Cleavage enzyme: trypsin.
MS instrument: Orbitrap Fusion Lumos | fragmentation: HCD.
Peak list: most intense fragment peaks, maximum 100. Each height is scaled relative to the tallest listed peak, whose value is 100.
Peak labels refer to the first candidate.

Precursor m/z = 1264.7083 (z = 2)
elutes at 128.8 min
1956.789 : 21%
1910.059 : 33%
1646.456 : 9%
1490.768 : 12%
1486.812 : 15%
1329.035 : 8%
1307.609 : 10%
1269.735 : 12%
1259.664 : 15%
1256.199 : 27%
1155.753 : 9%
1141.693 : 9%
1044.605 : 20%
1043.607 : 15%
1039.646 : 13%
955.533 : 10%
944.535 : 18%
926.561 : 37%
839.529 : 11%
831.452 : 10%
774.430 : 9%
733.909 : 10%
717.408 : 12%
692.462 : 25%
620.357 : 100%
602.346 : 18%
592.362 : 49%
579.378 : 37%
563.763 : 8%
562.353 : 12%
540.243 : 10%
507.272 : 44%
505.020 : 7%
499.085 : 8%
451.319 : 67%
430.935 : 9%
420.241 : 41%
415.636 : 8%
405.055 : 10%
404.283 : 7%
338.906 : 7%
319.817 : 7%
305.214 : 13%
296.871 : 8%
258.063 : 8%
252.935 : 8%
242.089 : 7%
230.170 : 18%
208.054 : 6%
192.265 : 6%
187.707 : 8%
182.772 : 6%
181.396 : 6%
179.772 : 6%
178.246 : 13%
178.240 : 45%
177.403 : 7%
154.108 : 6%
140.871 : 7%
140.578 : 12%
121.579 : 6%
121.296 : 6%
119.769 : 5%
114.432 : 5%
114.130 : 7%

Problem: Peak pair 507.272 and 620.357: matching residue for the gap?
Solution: Here the gap is 113.085, a match for leucine or isoleucine (L/I) with its residue mass of 113.084.

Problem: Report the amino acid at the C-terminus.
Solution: Lysine, i.e. K.

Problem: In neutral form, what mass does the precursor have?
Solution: 2527.402 Da = 2 × (m/z − 1.00728).

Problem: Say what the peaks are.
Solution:
y1	451.319
y2	579.378
y3	692.462
y4	839.529
y5	926.561
y6	1039.646
y8	1269.735
b1	420.241
b2	507.272
b3	620.357
b4	717.408
b5	774.430
b6	831.452
b7	944.535
b8	1043.607
y2-NH3	562.353
b3-H2O	602.346
a3	592.362
p-NH3²⁺	1256.199
cleaved tag	305.214

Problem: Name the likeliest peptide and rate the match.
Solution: [TMTpro]-DSLPGGIVTDETLSFIQK[TMTpro] [99%]

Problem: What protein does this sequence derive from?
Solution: Interleukin-1 receptor accessory protein (IL1RAP, Q9NPH3), residues 443 to 460.

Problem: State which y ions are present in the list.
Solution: y1, y2, y3, y4, y5, y6 and y8.

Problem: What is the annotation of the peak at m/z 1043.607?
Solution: That peak, m/z 1043.607, is b8: the first 8 residues (DSLPGGIV), charge 1+.